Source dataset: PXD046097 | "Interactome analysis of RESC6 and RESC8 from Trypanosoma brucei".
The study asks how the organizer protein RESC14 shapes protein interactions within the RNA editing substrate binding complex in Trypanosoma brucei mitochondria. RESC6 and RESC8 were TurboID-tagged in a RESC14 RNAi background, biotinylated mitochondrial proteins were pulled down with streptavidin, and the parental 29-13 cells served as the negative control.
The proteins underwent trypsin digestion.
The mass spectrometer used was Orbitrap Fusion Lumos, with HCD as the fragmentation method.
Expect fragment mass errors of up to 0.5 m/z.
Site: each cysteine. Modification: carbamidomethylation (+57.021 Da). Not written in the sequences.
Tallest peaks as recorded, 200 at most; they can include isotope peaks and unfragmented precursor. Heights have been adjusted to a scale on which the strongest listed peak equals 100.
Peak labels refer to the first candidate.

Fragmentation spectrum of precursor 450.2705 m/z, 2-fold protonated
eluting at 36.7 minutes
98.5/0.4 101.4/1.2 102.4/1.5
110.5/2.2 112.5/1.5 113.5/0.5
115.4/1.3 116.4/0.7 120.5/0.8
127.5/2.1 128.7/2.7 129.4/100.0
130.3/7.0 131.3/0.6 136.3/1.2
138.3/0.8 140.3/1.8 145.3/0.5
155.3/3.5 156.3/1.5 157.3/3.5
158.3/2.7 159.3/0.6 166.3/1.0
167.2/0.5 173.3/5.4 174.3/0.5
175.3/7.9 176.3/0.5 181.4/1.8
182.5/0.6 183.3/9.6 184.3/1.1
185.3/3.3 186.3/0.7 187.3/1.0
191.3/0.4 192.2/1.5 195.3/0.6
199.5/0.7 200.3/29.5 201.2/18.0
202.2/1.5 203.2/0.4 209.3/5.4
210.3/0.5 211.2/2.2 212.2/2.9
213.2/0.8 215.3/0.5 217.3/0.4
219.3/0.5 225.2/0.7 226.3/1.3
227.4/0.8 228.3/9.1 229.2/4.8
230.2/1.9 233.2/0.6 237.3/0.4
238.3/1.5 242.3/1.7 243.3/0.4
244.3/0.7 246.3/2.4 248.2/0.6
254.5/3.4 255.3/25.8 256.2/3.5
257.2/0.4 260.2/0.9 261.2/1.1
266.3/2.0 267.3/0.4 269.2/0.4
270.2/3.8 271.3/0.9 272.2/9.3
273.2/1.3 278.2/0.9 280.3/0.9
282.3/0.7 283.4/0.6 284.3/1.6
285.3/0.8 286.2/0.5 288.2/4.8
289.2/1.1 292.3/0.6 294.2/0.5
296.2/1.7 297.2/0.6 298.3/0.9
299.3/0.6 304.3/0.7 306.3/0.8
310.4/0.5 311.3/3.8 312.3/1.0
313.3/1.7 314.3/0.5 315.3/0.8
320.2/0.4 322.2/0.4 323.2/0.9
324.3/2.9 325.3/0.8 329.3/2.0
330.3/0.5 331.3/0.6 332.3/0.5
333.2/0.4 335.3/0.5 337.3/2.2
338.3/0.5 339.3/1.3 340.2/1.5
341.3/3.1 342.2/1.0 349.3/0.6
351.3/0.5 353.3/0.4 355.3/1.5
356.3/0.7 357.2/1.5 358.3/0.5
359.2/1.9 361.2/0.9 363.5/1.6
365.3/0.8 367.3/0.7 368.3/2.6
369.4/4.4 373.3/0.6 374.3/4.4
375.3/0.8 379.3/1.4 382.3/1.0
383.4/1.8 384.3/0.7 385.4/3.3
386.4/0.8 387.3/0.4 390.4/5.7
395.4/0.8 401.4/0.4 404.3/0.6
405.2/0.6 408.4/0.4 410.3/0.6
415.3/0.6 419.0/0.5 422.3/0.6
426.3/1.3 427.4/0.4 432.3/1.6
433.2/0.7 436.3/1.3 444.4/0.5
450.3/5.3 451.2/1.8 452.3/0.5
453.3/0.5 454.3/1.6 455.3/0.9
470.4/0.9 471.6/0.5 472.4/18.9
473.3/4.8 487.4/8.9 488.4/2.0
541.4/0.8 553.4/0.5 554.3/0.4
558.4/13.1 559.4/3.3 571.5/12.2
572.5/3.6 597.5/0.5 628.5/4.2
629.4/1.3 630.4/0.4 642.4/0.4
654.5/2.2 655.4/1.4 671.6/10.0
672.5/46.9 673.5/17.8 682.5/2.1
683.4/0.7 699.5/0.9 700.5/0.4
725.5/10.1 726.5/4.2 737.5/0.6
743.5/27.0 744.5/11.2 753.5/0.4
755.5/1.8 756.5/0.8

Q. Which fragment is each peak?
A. 175.3 = y1; 246.3 = y2; 374.3 = y3; 487.4 = y4; 558.4 = y5; 671.6 = y6; 725.5 = b7; 228.3 = y2-H2O; 211.2 = b2-H2O; 324.3 = b3-H2O; 385.4 = a4; 375.3 = y3 13C; 488.4 = y4 13C; 559.4 = y5 13C; 726.5 = b7 13C

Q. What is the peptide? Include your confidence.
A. EVLALQAR (90%); alternatively AGVLMRPR (5%)

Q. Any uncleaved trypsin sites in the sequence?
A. It has none.

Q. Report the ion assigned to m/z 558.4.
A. The annotation at m/z 558.4 is y5, which stands for the last 5 residues (ALQAR), charge 1+.

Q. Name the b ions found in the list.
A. b7.

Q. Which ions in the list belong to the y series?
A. y1, y2, y3, y4, y5 and y6.